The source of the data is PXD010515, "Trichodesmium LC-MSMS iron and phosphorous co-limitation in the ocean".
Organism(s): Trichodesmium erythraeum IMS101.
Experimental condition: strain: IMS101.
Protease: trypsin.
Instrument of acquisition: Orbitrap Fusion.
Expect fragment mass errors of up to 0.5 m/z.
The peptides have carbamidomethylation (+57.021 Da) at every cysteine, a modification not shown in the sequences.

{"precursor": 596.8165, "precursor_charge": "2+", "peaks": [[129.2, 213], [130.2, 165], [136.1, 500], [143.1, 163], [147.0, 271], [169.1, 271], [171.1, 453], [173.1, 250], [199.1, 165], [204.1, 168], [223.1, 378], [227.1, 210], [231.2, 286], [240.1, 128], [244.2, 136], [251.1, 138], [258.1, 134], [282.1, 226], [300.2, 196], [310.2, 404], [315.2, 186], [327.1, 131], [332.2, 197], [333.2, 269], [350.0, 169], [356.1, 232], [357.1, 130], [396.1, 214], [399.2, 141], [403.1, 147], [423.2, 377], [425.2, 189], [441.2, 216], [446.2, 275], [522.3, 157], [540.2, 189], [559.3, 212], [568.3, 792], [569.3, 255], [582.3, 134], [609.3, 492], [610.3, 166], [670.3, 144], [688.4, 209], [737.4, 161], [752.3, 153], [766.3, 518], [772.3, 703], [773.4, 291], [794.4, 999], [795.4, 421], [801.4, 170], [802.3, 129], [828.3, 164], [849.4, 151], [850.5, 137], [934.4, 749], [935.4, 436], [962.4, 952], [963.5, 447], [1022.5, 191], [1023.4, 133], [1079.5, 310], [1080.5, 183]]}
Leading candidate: LGSYYSVLYK 99%
Modifications: none
Theoretical neutral mass: 1191.6176 Da
Error: +0.7 ppm
Explained intensity: 33%
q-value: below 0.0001
Source protein: Glycine dehydrogenase (decarboxylating) (gcvP, Q10UY1)
Location: 810-819
Species: Trichodesmium erythraeum
Neutral mass: 1191.618 Da
Residues the ladder does not order: none
Fragment matches: y1 at 147.0, y2 at 310.2, y3 at 423.2, y4 at 522.3, y5 at 609.3, y6 at 772.3, y7 at 935.4, y8 at 1022.5, y9 at 1079.5, y9(2+) at 540.2, b2 at 171.1, b3 at 258.1, b3-18 at 240.1, b4-18 at 403.1, b7-18 at 752.3, a2 at 143.1, imm(Y) at 136.1, y5 isotope at 610.3, y6 isotope at 773.4, y8 isotope at 1023.4, y9 isotope at 1080.5